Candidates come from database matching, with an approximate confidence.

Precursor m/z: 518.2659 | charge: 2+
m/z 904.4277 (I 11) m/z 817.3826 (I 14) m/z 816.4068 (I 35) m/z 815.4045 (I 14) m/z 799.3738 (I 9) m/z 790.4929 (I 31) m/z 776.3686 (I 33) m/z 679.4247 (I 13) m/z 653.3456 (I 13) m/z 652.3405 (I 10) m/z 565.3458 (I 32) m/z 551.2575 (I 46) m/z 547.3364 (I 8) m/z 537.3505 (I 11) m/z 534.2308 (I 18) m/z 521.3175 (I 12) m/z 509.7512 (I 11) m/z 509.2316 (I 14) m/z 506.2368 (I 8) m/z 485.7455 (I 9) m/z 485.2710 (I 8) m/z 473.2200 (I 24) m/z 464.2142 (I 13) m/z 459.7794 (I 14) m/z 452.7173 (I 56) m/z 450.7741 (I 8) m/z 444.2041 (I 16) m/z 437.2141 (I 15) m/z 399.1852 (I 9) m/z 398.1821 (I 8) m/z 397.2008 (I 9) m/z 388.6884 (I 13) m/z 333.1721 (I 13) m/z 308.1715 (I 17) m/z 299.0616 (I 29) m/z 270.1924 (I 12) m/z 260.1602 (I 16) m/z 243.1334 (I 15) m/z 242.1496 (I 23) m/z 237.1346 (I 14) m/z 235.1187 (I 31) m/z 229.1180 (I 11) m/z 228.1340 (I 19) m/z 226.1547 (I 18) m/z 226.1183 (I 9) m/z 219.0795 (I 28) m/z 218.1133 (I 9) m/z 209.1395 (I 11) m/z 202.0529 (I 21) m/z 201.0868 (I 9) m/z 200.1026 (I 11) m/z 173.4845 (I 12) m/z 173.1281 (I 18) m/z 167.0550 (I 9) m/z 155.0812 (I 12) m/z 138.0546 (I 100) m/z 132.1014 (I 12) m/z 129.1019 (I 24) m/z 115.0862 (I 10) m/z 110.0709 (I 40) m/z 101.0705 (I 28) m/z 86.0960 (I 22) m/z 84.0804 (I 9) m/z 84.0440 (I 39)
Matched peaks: y1 = 132.1014, y2 = 260.1602, y4 = 485.2710, b3 = 308.1715, b4 = 437.2141, b5 = 551.2575, b7 = 776.3686, b7++ = 388.6884, b8 = 904.4277, b8++ = 452.7173, y2-H2O = 242.1496, y2-NH3 = 243.1334, b5-NH3 = 534.2308, b8-NH3++ = 444.2041, p-NH3++ = 509.7512, E-H2O immonium = 84.0440, L/I immonium = 86.0960, Q immonium = 101.0705, H immonium = 110.0709
Top hit: GIHENPQQL - 0.99
PTMs: none | Monoisotopic mass: 1034.5145 Da | Precursor mass error: +2.6 ppm | Bonds covered: 5 of 8 | Protein match: WD repeat and HMG-box DNA-binding protein 1 (WDHD1, O75717) | Protein positions: 679-687 | Organism: Homo sapiens | Observed mass: 1034.517 Da | Order not shown by the fragments: G1-H3, P6-Q7

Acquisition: Taxonomy: Homo sapiens. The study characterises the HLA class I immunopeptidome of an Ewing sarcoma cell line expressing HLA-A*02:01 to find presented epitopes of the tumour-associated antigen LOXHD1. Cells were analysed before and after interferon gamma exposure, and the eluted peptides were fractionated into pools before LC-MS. Conditions of this sample: run type: fraction series; strain: SK-N-MC expressing HLA-A*02:01; material: cells; health: Ewing sarcoma; treatment: interferon gamma; dose: 100 IU/mL; time: 24 h; extract: HLA class I peptides (bb7.2 immunoprecipitation); fraction: 2. Undigested sample; no protease applied. Peptides were fragmented with HCD and the spectra were recorded on Orbitrap Fusion.